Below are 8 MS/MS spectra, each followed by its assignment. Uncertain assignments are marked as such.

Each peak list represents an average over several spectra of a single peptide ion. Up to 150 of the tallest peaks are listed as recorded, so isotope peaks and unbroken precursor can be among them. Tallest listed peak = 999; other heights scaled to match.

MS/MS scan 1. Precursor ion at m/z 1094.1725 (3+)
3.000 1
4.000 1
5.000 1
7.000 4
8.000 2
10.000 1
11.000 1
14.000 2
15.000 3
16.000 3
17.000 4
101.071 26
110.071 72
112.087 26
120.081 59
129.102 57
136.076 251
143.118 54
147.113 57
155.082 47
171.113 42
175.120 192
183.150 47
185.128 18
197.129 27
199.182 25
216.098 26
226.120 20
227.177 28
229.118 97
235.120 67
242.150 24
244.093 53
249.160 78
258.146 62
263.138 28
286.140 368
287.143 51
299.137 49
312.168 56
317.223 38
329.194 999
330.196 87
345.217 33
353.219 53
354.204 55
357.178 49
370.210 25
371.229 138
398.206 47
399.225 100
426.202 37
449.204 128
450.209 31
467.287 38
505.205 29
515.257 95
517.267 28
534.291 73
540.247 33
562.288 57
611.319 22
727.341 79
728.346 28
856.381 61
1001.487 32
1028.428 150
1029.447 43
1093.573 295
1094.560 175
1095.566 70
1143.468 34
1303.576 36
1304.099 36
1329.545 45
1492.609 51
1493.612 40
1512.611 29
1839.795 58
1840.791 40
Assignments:
ion	m/z
Q immonium	101.071
H immonium	110.071
R-17 immonium	112.087
Y immonium	136.076
int(GI-28)	143.118
int(PG)	155.082
int(GI)	171.113
y1	175.120
int(QP)	226.120
b2	229.118
int(PH)	235.120
a3	258.146
b3	286.140
b3 isotope	287.143
int(PSN)	299.137
y3-17	312.168
y3	329.194
y3 isotope	330.196
a4	371.229
int(PSNV)	398.206
b4	399.225
int(PGSPS)	426.202
int(DGIY)	449.204
int(DGIY) isotope	450.209
y5	515.257
a5	534.291
int(PGSPSN)	540.247
b5	562.288
y7	727.341
y7 isotope	728.346
y8	856.381
y10	1028.428
y10 isotope	1029.447
y11	1143.468
y25^2+	1303.576
y25^2+ isotope	1304.099
y17	1839.795
y17 isotope	1840.791
Top hit: LDGIYLPGSPSNVQPHLYGEN[Deamidated]GDEPDADPGR
ID confidence: secure
Not ruled out: none
Order not shown by the fragments: L1-D2, P7-Q14, P15-E20, G22-D23, P25-D26, A27-D28, P29-G30

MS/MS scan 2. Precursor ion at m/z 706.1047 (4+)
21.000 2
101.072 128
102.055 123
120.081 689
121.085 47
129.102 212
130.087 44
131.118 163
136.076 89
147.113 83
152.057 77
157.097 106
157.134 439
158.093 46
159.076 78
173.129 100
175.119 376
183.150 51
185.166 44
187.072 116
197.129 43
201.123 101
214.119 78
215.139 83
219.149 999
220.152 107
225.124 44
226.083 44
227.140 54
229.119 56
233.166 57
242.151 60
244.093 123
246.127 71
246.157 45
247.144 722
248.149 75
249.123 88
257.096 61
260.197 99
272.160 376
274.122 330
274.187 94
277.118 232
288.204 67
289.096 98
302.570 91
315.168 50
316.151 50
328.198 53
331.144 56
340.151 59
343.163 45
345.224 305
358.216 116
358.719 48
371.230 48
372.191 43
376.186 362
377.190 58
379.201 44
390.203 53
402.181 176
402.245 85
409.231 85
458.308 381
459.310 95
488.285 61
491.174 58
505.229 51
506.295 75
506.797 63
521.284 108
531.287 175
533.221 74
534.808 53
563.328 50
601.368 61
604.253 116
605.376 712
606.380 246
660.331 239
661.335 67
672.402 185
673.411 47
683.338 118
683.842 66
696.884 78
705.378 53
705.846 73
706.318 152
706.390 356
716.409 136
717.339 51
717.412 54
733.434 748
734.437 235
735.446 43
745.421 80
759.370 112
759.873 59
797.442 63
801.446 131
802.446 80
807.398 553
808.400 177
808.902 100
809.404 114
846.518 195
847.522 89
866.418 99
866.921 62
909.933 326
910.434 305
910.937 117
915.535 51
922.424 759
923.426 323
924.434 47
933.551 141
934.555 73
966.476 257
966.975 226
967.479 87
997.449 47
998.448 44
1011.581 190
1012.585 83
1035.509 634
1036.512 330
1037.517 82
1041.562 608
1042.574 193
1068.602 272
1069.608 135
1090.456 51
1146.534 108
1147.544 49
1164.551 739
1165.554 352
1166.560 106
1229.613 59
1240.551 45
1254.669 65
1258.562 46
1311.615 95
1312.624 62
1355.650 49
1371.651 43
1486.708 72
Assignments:
ion	m/z
Q immonium	101.072
E immonium	102.055
F immonium	120.081
F immonium isotope	121.085
y1-17	158.093
y1	175.119
a2	246.127
b2	274.122
y2	274.187
y3-17	328.198
int(QMA)	331.144
y3	345.224
b3	402.181
y4	458.308
y4 isotope	459.310
int(C[Carbamidomethyl]QMA)	491.174
a4	505.229
b4	533.221
b5	604.253
y5	605.376
y5 isotope	606.380
y6-17	716.409
b6	717.339
y6-17 isotope	717.412
y6	733.434
y6 isotope	734.437
y6 2nd isotope	735.446
y7	846.518
y7 isotope	847.522
y8-18	915.535
y8	933.551
y8 isotope	934.555
b10	1229.613
b12	1486.708
Top hit: LC[Carbamidomethyl]QMAINELRQETGN[Deamidated]ESLQFIAVR
ID confidence: uncertain
Not ruled out: LC[Carbamidomethyl]QMAIN[Deamidated]ELRQETGNESLQFIAVR, outside chance

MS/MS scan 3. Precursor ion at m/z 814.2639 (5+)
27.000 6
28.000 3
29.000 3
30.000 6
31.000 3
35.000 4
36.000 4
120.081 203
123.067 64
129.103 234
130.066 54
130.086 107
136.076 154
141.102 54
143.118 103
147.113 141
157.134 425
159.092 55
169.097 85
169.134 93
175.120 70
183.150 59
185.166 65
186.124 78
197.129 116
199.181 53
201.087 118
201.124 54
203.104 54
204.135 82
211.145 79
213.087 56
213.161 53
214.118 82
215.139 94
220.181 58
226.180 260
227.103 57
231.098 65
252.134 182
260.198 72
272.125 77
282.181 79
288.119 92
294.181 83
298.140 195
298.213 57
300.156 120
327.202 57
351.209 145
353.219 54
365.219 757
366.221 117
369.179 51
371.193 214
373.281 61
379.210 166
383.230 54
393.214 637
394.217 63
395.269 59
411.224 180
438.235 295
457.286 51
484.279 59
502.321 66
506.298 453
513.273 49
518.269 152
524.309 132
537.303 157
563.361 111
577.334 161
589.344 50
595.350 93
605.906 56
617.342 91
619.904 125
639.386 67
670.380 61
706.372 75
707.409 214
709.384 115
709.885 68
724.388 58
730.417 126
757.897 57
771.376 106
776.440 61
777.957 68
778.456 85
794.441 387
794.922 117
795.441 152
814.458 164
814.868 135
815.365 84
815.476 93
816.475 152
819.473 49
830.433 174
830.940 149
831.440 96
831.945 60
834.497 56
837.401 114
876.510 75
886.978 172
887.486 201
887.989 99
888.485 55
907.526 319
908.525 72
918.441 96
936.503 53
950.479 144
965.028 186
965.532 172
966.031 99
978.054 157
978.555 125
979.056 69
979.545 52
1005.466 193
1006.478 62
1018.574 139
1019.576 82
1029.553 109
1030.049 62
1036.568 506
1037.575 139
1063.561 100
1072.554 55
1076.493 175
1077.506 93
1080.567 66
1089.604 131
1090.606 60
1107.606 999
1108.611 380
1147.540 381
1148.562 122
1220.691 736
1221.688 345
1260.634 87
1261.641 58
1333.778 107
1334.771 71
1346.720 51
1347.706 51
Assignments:
ion	m/z
y1-18	129.103
y1-17	130.086
b3-18^2+	141.102
y1	147.113
y2	260.198
b3-17	282.181
y3	373.281
b4-17	395.269
y4	502.321
y5	639.386
y12^2+	730.417
y6	776.440
y13^2+	794.922
y14^2+	830.433
y14^2+ isotope	830.940
y14^2+ 2nd isotope	831.440
y14^2+ 3rd isotope	831.945
y15^2+	886.978
y15^2+ isotope	887.486
y15^2+ 2nd isotope	887.989
y15^2+ 3rd isotope	888.485
y16^2+	936.503
y17^2+	965.028
y17^2+ isotope	965.532
y17^2+ 2nd isotope	966.031
y8	1018.574
y8 isotope	1019.576
y18^2+	1029.553
y18^2+ isotope	1030.049
y9	1089.604
y9 isotope	1090.606
y11	1346.720
y11 isotope	1347.706
Top hit: LKGLAHPLKPVVLLGSN[Deamidated]GLTEGVLAEIEQALEHHELIK
ID confidence: probable
Not ruled out: none
Order not shown by the fragments: L1-T20, E28-Q29, L31-E32

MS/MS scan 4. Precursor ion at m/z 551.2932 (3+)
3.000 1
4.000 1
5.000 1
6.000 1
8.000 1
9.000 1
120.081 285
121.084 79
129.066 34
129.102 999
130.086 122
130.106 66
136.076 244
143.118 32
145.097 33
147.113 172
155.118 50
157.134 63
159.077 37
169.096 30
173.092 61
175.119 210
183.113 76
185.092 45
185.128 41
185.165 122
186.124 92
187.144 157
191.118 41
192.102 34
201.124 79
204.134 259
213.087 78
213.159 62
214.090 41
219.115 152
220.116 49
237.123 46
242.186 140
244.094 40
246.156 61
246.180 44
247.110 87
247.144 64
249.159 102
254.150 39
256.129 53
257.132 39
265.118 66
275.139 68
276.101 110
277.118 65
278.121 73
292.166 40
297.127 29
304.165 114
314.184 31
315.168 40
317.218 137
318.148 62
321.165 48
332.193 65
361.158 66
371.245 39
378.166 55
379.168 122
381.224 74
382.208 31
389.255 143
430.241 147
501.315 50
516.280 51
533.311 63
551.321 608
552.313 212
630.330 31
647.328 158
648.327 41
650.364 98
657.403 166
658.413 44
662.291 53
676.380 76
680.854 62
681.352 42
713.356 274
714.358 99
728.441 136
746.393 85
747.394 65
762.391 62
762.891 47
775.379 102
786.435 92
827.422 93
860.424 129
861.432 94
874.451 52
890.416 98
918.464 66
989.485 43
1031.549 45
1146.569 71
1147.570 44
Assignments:
ion	m/z
y1-18	129.102
y1-17	130.086
y1-18 isotope	130.106
Y immonium	136.076
y1	147.113
y2-18	186.124
y2	204.134
b2-17	275.139
b2	292.166
y3-18	314.184
y3-17	315.168
y3	332.193
y9^2+	516.280
y11^2+	630.330
y12^2+	680.854
y12^2+ isotope	681.352
y13^2+	762.391
y13^2+ isotope	762.891
y8	918.464
y9	1031.549
y10	1146.569
y10 isotope	1147.570
Top hit: KYTIDLTERAEQGK
ID confidence: secure
Not ruled out: none
Order not shown by the fragments: T7-E11

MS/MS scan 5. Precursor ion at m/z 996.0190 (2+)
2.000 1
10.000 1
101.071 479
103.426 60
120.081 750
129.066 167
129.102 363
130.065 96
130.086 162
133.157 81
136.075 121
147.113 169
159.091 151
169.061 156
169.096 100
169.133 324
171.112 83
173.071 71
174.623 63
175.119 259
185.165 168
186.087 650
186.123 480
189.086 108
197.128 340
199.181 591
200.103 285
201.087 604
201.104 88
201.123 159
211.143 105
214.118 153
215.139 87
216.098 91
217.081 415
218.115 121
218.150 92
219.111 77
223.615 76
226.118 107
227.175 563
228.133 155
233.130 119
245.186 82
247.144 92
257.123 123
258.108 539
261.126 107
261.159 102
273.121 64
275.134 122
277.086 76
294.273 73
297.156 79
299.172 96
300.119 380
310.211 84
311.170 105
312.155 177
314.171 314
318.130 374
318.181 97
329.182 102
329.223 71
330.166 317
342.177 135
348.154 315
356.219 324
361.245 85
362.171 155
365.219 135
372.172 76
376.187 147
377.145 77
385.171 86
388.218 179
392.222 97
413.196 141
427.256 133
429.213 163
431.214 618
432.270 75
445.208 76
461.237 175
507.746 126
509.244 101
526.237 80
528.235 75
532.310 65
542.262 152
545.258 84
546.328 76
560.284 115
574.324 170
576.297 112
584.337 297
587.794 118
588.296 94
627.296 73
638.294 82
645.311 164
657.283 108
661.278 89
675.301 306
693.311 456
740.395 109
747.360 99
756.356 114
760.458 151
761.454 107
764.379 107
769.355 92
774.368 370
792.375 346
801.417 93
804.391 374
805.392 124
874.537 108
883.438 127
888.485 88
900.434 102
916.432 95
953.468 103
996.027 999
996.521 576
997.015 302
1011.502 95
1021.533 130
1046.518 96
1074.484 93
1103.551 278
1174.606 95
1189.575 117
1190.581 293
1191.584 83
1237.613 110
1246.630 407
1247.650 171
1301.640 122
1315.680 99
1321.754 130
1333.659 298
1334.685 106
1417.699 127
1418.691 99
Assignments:
ion	m/z
Q immonium	101.071
F immonium	120.081
W immonium	159.091
a2	199.181
b2	227.175
y2	245.186
int(QSG)	273.121
int(LEA)	314.171
int(AFV)	318.181
int(EAF)	348.154
b3	356.219
y3	392.222
b4	427.256
int(LEAF)	461.237
a5	546.328
y4-18	560.284
b5	574.324
y6-64	740.395
y13-17^2+	774.368
y6	804.391
y6 isotope	805.392
b8	888.485
precursor^2+	996.027
precursor^2+ isotope	996.521
precursor^2+ 2nd isotope	997.015
y8	1046.518
y9	1103.551
y10	1190.581
y10 isotope	1191.584
y11-17	1301.640
y12	1417.699
y12 isotope	1418.691
Top hit: LLEAFVQSGNKPEWM[Oxidation]IL
ID confidence: secure
Not ruled out: none
Order not shown by the fragments: V6-Q7, N10-K11, P12-W14

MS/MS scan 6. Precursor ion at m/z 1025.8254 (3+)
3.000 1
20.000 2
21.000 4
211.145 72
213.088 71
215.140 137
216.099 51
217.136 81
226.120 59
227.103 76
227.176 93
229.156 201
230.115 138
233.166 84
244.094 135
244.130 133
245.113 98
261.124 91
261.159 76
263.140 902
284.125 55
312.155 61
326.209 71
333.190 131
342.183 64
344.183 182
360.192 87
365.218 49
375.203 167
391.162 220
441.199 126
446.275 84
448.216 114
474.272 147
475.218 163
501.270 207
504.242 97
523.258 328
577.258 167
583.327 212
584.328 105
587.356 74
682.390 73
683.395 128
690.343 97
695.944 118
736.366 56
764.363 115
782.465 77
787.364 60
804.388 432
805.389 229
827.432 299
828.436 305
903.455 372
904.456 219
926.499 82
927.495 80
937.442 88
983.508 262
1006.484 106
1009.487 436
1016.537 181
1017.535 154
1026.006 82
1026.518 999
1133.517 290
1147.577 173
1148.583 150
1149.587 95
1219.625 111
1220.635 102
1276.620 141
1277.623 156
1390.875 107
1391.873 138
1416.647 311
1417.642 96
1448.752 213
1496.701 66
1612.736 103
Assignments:
ion	m/z
y4-17^2+	216.099
a2	233.166
b2	261.159
y3	333.190
b3	375.203
a4	446.275
y4	448.216
b4	474.272
y5	577.258
b5	587.356
y6	690.343
y7-17	787.364
y7	804.388
y7 isotope	805.389
y8	903.455
y8 isotope	904.456
y9	1016.537
y9 isotope	1017.535
y10	1147.577
y10 isotope	1148.583
y10 2nd isotope	1149.587
y11	1276.620
y11 isotope	1277.623
y13	1496.701
Top hit: LFNVIGTFAAN[Deamidated]SEVDGYEMLVNIEDASR
ID confidence: secure
Not ruled out: none
Order not shown by the fragments: L1-F2, G6-D15, G16-Y17, A26-R28

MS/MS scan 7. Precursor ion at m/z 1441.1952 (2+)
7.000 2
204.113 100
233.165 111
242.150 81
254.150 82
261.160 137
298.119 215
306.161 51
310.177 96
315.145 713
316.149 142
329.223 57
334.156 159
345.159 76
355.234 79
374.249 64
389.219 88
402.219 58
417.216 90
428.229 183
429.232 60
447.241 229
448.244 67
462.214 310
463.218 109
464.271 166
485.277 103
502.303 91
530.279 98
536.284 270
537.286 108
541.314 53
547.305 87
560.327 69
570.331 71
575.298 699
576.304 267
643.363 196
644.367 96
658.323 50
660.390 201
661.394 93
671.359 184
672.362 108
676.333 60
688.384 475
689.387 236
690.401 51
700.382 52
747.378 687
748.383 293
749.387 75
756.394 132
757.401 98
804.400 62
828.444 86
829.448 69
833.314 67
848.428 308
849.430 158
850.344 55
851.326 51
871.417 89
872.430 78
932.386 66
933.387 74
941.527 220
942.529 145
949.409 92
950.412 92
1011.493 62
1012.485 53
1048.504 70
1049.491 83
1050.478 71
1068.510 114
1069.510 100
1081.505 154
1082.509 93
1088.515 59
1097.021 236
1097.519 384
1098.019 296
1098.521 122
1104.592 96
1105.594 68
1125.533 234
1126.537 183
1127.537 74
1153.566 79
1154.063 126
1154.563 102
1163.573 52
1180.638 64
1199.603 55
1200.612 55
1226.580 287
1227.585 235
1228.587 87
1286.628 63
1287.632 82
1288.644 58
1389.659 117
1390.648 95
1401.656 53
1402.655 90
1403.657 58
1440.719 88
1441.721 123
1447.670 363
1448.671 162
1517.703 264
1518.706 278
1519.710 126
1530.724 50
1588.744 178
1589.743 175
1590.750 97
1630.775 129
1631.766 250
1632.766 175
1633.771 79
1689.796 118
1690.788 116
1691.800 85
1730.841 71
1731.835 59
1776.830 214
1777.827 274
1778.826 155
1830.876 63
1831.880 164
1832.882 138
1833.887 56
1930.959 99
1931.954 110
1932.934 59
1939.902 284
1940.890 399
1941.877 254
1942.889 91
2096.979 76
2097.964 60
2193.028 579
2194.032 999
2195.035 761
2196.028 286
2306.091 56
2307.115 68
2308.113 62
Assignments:
ion	m/z
a2	233.165
int(PGV)	254.150
b2	261.160
int(PGVY)	417.216
b3	447.241
b3 isotope	448.244
y4	536.284
y4 isotope	537.286
b5-18	671.359
b5-18 isotope	672.362
y6	747.378
y6 isotope	748.383
y6 2nd isotope	749.387
y7	848.428
y7 isotope	849.430
y8	1011.493
y8 isotope	1012.485
y20^2+	1048.504
y9	1068.510
y9 isotope	1069.510
y21^2+	1097.021
y21^2+ isotope	1097.519
y21^2+ 2nd isotope	1098.019
y21^2+ 3rd isotope	1098.521
y10	1125.533
y10 isotope	1126.537
y10 2nd isotope	1127.537
y22^2+	1153.566
y22^2+ isotope	1154.063
y22^2+ 2nd isotope	1154.563
y11	1226.580
y11 isotope	1227.585
y11 2nd isotope	1228.587
y12	1389.659
y12 isotope	1390.648
y14	1517.703
y14 isotope	1518.706
y14 2nd isotope	1519.710
y15	1588.744
y15 isotope	1589.743
y15 2nd isotope	1590.750
y16	1689.796
y16 isotope	1690.788
y16 2nd isotope	1691.800
y17	1776.830
y17 isotope	1777.827
y17 2nd isotope	1778.826
y18	1939.902
y18 isotope	1940.890
y18 2nd isotope	1941.877
y18 3rd isotope	1942.889
y21	2193.028
y21 isotope	2194.032
y21 2nd isotope	2195.035
y21 3rd isotope	2196.028
y22	2306.091
y22 isotope	2307.115
y22 2nd isotope	2308.113
Top hit: LFWQ[Deamidated]LPGVYSTAAGYTGGYTPNPTYR
ID confidence: favoured
Not ruled out: LFWQLPGVYSTAAGYTGGYTPN[Deamidated]PTYR, outside chance

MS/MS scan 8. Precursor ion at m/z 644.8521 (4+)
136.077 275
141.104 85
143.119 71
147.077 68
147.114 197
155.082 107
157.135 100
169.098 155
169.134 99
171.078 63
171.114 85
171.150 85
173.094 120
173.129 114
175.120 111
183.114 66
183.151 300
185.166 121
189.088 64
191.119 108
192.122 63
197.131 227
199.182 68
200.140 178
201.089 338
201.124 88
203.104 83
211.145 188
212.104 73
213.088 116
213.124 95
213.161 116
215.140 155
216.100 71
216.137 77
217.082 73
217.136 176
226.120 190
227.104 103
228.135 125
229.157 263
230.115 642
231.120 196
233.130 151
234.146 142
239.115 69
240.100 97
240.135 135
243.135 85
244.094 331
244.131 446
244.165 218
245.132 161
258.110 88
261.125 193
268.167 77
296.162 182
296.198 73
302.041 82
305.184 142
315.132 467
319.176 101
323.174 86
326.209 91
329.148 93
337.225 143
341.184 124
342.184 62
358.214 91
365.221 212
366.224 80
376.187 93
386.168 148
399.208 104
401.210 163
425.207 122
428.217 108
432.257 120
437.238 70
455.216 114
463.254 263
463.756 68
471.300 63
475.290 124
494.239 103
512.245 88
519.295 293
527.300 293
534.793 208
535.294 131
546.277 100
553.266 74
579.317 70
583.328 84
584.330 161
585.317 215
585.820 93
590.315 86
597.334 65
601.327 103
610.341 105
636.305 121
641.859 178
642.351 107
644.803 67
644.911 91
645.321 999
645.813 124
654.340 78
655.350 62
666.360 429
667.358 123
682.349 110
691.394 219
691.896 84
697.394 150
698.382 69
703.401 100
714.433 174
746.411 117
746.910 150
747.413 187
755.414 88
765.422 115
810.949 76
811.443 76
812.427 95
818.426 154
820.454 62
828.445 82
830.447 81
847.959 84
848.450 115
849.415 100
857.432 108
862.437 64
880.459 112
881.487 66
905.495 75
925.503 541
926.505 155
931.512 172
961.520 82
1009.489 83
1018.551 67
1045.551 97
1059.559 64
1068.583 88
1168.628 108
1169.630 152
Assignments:
ion	m/z
a2	143.119
y1	147.114
b2	171.114
y4-17^2+	201.124
y2-18	216.137
y2	234.146
y3	305.184
y8-17^2+	401.210
y5	475.290
y10^2+	534.793
y10^2+ isotope	535.294
y11^2+	585.317
y11^2+ isotope	585.820
y6	590.315
y12^2+	641.859
y12^2+ isotope	642.351
y13^2+	691.394
y13^2+ isotope	691.896
y7	703.401
b14-17^2+	746.411
y14-17^2+	746.910
y14-17^2+ isotope	747.413
y14^2+	755.414
y15-18^2+	810.949
y15-18^2+ isotope	811.443
y8	818.426
y9	931.512
y10	1068.583
y11	1169.630
Top hit: LGMAPRQLAEQVLTHLDLN[Deamidated]GIASK
ID confidence: secure
Not ruled out: none
Order not shown by the fragments: L1-G2, M3-E10, G20-I21

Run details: The analysed material came from Escherichia coli. Fragment ions were generated by HCD.